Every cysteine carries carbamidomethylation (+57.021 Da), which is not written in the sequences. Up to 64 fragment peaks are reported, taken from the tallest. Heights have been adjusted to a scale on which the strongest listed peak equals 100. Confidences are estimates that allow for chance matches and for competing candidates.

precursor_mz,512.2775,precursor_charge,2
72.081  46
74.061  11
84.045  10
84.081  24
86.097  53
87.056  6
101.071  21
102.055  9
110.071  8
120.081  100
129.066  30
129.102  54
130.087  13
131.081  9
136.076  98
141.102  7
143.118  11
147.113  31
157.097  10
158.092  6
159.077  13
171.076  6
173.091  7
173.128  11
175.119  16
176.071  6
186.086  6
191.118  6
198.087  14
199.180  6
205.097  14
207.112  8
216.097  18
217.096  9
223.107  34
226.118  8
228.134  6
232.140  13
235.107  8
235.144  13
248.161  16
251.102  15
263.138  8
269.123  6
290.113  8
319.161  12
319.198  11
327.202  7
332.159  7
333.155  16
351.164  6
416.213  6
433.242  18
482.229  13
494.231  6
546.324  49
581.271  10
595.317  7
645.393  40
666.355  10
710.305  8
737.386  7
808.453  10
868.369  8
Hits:
  AGSYVLNATK (prob. 0.99)
Elemental formula: C45H74N12O15
Calculated monoisotopic mass: 1022.5397 Da
Error: +0.8 ppm
Intensity explained: 62%
Backbone bonds with an ion: 8 of 9
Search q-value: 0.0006
Neutral mass: 1022.540 Da
Residues the ladder does not order: A1-G2
Ions assigned:
136.076: Y immonium
129.102: y1-H2O
86.097: L/I immonium
546.324: y5
72.081: V immonium
645.393: y6
223.107: SY-CO internal
147.113: y1
129.066: b2
84.081: K-NH3 immonium
101.071: a2
433.242: y4
216.097: b3
248.161: y2
251.102: SY internal
198.087: b3-H2O
130.087: y1-NH3
235.144: YV-CO internal
74.061: T immonium
319.198: y3
808.453: y7
263.138: YV internal
173.091: AT internal
327.202: VLN internal
228.134: LN internal
186.086: NA internal
87.056: N immonium
158.092: NA-CO internal
416.213: y4-NH3

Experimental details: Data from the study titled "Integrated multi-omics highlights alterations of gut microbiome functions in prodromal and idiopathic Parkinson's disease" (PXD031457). Experimental condition: organism: human gut metagenome; material: feces. Digest: trypsin. The spectra were recorded on Q Exactive HF.